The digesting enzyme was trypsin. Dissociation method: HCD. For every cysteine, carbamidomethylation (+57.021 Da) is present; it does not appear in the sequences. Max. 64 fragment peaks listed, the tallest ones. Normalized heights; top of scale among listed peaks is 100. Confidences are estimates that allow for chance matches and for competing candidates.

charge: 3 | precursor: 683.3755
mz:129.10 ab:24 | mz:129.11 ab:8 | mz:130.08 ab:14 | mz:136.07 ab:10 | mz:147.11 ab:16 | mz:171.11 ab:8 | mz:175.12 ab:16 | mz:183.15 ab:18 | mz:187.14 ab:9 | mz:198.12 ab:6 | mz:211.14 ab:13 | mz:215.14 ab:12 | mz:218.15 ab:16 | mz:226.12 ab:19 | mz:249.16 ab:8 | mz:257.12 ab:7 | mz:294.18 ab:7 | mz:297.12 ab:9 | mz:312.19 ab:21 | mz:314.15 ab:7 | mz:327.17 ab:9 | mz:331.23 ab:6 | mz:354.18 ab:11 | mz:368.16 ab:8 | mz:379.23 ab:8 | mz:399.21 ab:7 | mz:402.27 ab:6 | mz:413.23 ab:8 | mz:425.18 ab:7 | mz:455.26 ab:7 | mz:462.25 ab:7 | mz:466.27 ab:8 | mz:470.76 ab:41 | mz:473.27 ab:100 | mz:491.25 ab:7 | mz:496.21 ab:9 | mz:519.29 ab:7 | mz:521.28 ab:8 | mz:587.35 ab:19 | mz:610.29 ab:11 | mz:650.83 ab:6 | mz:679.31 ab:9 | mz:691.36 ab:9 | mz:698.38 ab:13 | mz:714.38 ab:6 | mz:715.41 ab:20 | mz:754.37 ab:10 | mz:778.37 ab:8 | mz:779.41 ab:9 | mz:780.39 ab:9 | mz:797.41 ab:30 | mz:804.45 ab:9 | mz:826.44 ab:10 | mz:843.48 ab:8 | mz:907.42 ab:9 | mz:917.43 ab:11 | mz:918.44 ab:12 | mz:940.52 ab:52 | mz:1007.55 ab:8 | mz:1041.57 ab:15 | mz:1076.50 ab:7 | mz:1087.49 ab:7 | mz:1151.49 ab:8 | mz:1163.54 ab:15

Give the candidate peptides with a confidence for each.
[Acetyl]-LKEQGQAPITPQQGQALAK
Confidence: high
Other possibilities: nothing close

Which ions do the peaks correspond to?
y1 +K 147.11, y2 +A 218.15, y3 +L 331.23, y4 +A 402.27, y6 +GQ 587.35, y6 2+ 294.18, y7 +Q 715.41, y9 +PQ 940.52, y9 2+ 470.76, y10 +T 1041.57, y10 2+ 521.28, b7 797.41, b7 2+ 399.21, b9 +PI 1007.55, y1-H2O 129.10, y1-NH3 130.08, y7-NH3 698.38, y8-NH3 826.44, y9-NH3 2+ 462.25, b7-H2O 779.41, b7-NH3 780.39, internal GQA 257.12, internal PIT 312.19, internal QGQ 314.15, internal TPQ 327.17, internal PQQ 354.18, internal PQQGQA 610.29

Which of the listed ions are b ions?
b7 and b9.

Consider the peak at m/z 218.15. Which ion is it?
The ion y2 gives the peak at m/z 218.15; it corresponds to the last 2 residues (AK), charge 1+.